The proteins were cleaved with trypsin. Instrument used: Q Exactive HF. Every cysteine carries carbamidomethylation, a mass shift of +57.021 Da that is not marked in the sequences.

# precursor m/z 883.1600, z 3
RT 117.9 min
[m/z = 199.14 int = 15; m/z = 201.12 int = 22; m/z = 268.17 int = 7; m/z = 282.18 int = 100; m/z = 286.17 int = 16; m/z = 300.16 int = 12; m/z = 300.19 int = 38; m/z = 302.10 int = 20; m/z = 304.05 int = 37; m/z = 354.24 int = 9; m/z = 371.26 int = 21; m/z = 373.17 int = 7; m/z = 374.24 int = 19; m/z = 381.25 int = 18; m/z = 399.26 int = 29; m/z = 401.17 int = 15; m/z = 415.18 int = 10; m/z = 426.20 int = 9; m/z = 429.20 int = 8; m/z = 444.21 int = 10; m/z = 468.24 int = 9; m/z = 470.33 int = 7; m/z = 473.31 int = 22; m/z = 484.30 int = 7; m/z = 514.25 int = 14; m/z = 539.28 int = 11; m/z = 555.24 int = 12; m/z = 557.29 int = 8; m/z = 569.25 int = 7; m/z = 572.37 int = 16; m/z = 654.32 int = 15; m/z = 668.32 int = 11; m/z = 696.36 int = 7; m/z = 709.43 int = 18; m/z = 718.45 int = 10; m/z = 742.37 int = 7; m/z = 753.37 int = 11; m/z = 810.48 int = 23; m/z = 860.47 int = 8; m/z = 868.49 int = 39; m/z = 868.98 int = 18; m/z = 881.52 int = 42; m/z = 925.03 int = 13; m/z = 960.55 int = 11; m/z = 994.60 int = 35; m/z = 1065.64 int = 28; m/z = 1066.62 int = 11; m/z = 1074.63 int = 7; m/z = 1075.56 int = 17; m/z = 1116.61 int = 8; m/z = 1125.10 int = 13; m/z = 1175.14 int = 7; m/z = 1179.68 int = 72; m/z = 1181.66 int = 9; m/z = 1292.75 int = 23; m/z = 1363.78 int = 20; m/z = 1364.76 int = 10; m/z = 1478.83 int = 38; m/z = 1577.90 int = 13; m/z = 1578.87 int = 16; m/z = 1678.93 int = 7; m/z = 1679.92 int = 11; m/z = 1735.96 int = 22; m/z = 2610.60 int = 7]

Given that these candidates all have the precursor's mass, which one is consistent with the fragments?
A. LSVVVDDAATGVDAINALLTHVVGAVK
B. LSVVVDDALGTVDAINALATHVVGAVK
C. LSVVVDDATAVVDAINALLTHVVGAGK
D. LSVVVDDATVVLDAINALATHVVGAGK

Candidate B.

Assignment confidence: 0.99
Fragment annotation: b3-H2O 282.18 | y12 1179.68 | y9 881.52 | y18(2+) 868.49 | b3 300.19 | y15 1478.83 | y10 994.60 | b4 399.26 | y11 1065.64 | y13 1292.75 | y8 810.48 | b2 201.12 | y5 473.31 | y18 1735.96 | a4 371.26 | internal-DDA 302.10 | y14 1363.78 | y4 374.24 | b4-H2O 381.25 | y7 709.43 | y22(2+) 1075.56 | internal-SVV 286.17 | y6 572.37 | internal-VV 199.14 | internal-VDDA 401.17 | y16 1577.90 | y19(2+) 925.03 | y23(2+) 1125.10 | internal-DAL 300.16 | y17+i 1679.92 | y20(2+) 960.55 | internal-DDAL 415.18 | internal-VVDD 429.20 | y17 1678.93 | internal-GTVD 373.17 | internal-SVV-H2O 268.17